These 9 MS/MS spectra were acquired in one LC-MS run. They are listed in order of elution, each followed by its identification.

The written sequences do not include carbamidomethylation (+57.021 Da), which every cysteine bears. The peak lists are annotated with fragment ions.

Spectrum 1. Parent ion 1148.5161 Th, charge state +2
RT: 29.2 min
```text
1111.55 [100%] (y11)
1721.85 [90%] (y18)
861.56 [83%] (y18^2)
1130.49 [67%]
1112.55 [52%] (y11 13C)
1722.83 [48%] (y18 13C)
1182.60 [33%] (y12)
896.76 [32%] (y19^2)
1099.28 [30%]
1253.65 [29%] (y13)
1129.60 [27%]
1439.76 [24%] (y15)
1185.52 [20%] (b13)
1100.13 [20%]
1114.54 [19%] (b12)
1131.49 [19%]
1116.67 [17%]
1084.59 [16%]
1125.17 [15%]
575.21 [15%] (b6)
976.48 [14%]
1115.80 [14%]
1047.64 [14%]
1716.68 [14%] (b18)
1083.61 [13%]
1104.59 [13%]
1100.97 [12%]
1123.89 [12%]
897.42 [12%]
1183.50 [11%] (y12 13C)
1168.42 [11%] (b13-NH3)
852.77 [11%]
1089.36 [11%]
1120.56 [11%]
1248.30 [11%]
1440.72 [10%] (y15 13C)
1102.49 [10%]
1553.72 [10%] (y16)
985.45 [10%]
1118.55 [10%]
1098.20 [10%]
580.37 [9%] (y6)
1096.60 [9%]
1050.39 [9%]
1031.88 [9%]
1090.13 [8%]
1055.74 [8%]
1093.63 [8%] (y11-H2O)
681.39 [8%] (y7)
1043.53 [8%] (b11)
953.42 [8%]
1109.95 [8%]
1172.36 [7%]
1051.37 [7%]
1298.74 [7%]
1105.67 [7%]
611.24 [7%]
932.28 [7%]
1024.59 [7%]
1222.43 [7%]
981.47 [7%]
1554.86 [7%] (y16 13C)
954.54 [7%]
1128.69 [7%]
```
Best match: MDDAAAPANGEAAPM[Oxidation]DATPAPAPK
Assignment confidence: fairly confident, 90%

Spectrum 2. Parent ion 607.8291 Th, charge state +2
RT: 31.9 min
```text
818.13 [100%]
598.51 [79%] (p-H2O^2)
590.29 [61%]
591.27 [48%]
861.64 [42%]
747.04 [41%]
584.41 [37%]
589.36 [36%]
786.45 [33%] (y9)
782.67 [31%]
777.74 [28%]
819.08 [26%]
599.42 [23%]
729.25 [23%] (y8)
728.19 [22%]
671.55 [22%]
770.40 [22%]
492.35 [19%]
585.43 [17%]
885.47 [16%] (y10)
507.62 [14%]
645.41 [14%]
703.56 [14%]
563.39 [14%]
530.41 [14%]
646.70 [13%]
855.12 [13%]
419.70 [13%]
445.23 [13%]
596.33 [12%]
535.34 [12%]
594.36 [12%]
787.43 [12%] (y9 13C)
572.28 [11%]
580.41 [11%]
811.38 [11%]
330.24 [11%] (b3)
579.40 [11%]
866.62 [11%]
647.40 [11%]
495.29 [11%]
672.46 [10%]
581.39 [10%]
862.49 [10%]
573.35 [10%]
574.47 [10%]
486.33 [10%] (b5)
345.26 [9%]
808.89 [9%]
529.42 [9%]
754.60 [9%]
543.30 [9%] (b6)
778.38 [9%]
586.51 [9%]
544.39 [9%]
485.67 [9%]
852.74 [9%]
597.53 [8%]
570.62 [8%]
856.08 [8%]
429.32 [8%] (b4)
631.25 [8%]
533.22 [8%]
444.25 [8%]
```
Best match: SLEVGGGAANLAR
Assignment confidence: confident, 99%

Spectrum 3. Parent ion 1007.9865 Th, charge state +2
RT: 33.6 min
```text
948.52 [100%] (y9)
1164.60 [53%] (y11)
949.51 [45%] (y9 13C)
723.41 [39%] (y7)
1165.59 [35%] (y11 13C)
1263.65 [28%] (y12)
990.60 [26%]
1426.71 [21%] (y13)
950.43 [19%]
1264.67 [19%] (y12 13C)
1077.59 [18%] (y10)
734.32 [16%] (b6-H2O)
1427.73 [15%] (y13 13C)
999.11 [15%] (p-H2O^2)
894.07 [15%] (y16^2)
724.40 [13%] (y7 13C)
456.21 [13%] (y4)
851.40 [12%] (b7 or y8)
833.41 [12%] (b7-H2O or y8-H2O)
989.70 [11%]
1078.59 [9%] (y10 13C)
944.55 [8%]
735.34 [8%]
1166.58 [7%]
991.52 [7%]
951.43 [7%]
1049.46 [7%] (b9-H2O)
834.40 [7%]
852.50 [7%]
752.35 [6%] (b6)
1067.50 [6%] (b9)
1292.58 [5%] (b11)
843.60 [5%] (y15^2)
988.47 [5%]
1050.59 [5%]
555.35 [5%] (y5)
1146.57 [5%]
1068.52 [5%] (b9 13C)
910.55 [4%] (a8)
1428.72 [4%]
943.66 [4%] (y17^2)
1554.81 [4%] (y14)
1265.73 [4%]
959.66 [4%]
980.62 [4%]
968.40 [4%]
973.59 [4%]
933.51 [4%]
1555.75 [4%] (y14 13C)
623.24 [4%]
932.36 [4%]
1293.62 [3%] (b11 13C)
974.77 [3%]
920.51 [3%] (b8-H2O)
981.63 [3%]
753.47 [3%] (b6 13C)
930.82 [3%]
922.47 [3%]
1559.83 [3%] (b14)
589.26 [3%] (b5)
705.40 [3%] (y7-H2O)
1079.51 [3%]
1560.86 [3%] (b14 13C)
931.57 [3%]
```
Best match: EVTMQYVSEPQPAVGSHR
Assignment confidence: confident, 99%

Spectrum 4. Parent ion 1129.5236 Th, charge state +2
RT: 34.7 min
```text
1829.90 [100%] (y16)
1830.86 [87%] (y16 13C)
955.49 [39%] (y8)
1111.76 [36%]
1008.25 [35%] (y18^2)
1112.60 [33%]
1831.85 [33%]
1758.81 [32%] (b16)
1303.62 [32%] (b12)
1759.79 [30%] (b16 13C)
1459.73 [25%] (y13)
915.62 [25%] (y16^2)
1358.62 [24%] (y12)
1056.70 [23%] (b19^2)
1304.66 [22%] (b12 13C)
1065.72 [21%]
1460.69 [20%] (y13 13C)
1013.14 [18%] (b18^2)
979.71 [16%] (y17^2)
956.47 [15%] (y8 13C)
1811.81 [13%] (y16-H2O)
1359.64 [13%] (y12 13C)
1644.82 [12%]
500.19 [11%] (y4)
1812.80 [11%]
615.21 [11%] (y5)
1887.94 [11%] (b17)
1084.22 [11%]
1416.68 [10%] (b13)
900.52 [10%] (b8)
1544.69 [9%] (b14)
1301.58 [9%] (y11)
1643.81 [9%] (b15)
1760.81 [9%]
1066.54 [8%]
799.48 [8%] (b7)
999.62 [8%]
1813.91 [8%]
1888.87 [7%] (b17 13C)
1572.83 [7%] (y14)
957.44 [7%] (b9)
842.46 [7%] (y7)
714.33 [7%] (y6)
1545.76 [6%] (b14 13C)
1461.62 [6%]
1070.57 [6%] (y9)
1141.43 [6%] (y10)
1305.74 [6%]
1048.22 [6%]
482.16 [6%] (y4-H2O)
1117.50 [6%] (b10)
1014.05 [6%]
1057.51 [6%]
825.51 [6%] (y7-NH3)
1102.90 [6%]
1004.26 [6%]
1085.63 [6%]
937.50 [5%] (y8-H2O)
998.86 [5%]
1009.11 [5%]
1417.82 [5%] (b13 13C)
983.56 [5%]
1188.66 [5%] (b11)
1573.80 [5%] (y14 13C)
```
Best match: GWGKPCITGCADLQVDEHSK
Assignment confidence: confident, 99%

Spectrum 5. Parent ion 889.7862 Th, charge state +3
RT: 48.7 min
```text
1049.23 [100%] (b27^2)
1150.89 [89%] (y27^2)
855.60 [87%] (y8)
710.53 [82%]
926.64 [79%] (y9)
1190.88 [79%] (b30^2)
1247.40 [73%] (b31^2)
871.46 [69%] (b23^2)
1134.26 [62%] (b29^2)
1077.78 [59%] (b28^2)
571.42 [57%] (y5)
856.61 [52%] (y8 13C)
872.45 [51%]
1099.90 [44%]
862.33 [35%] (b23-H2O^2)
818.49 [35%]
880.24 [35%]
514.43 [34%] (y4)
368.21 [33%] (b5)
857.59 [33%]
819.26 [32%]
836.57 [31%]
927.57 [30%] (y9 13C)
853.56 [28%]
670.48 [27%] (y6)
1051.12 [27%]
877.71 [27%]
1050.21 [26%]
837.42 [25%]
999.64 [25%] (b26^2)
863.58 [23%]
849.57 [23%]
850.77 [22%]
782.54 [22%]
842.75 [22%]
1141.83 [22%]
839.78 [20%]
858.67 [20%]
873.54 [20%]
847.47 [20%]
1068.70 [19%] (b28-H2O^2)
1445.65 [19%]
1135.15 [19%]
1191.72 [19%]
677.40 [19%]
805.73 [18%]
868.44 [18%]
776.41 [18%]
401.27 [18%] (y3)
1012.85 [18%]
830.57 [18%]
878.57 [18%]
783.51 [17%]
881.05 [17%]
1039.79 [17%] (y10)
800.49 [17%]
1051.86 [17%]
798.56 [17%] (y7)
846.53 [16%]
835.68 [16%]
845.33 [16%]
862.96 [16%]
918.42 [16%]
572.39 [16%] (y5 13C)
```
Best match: AAPGAPGGSSQSGGGGGGSSGSIAGQVGLIIR
Assignment confidence: fairly confident, 90%

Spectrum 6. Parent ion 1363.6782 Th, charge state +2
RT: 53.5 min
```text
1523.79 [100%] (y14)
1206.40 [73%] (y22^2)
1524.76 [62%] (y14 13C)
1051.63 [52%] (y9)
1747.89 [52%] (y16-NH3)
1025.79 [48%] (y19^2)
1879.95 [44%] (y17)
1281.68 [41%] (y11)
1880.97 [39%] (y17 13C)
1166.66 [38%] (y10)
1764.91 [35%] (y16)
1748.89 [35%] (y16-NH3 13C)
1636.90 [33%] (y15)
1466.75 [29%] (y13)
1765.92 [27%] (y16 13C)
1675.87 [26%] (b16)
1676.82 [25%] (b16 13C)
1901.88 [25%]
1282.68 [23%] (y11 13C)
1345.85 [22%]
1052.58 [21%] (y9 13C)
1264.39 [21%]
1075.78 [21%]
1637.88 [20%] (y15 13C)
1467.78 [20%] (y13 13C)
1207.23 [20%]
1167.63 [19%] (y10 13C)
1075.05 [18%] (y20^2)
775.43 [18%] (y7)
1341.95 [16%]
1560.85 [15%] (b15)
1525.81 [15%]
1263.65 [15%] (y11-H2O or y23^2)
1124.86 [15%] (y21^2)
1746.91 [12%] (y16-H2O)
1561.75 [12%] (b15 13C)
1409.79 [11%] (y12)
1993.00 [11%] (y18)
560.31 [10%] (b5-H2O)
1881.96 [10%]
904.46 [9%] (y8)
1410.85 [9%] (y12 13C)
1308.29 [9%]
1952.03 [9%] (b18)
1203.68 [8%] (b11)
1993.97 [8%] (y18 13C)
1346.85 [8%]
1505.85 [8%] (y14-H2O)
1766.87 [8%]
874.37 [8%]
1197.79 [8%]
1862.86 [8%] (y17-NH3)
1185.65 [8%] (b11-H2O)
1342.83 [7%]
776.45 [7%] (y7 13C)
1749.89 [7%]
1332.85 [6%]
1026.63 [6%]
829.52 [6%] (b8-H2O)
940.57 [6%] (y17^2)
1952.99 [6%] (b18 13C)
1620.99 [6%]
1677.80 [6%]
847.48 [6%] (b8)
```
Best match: TVDYVVGLDQLGGKDDFETSVLAER
Assignment confidence: confident, 99%

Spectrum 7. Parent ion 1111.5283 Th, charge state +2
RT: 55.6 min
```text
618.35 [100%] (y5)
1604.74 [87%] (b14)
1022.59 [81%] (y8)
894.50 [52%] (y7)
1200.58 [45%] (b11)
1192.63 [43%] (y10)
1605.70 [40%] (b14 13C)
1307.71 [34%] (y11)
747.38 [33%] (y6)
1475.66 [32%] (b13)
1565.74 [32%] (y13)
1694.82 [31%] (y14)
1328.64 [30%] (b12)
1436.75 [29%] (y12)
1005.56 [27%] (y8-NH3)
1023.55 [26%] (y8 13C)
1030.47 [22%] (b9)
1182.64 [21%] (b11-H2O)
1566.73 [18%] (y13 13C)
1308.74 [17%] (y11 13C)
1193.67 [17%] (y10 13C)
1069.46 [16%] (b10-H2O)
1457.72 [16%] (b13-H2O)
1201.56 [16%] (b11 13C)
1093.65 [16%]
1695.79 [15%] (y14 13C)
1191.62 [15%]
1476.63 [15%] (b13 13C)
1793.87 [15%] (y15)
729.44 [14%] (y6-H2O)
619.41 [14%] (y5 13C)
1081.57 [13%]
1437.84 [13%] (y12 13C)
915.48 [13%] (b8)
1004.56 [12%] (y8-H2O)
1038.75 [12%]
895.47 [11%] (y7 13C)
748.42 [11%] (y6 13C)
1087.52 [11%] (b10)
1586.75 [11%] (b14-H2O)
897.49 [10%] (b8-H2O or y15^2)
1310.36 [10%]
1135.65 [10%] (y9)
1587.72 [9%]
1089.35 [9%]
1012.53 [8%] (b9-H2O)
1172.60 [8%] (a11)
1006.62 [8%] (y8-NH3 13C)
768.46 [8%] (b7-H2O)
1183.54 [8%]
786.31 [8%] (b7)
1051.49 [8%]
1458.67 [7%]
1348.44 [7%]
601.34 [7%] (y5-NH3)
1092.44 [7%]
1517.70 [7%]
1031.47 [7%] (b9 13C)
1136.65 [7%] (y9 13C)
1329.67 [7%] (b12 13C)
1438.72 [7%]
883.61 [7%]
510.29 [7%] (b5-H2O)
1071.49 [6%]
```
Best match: EGLEVEEEDGIQFEPFNLK
Assignment confidence: confident, 99%

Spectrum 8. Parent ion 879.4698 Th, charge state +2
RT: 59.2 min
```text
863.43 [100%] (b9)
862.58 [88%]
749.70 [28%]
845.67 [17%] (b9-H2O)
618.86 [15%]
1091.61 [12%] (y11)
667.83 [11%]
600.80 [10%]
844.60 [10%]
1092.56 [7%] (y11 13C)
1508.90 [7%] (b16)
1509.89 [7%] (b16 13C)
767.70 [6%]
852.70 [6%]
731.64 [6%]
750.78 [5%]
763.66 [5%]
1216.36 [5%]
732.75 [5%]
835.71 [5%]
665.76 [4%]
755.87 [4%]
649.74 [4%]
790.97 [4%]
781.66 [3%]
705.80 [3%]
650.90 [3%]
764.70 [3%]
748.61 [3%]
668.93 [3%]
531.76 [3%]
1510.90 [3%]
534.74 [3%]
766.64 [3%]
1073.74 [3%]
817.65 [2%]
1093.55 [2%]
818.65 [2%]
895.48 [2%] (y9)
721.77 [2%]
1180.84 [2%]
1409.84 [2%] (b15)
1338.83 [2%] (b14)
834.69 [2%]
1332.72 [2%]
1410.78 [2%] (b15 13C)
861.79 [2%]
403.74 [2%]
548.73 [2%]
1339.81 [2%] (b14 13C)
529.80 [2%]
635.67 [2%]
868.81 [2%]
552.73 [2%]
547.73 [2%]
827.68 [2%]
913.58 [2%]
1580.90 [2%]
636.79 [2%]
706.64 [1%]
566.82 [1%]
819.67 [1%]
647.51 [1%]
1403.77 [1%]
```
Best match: QLLAAGLPVSSMGLAVAC
Assignment confidence: confident, 99%

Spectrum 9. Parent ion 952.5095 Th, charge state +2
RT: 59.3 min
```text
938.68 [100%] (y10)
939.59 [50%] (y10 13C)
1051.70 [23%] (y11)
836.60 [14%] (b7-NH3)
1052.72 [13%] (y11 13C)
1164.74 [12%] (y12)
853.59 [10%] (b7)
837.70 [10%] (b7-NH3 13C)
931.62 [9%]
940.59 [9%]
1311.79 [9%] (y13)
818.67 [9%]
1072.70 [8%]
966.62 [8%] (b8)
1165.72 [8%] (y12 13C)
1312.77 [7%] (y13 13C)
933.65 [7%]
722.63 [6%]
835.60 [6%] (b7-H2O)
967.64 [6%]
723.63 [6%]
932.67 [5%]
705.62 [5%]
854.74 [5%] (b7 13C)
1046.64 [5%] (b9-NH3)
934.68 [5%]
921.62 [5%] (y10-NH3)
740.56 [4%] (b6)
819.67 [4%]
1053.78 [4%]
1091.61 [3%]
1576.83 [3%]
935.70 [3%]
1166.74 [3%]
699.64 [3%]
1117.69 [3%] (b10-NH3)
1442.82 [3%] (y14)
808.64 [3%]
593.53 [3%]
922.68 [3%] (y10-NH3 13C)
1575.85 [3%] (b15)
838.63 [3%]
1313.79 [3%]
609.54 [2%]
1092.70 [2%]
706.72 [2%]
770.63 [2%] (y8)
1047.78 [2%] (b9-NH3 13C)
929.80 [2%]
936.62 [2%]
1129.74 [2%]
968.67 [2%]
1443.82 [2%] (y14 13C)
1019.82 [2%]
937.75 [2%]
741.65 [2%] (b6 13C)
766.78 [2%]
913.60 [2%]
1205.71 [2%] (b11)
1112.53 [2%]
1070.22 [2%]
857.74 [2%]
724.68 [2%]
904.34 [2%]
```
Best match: LSNFMFLLPAAEAAVGPR
Assignment confidence: fairly confident, 90%

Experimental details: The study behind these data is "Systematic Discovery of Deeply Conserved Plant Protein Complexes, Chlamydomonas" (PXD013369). Species: Chlamydomonas reinhardtii. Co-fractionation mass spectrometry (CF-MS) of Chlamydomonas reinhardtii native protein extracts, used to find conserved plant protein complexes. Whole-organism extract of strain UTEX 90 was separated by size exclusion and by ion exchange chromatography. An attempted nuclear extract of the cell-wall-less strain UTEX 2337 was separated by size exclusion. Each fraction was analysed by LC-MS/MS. Peptides were generated by digestion with trypsin. Fragmentation | CID. Fragment m/z values are accurate only to about 0.5.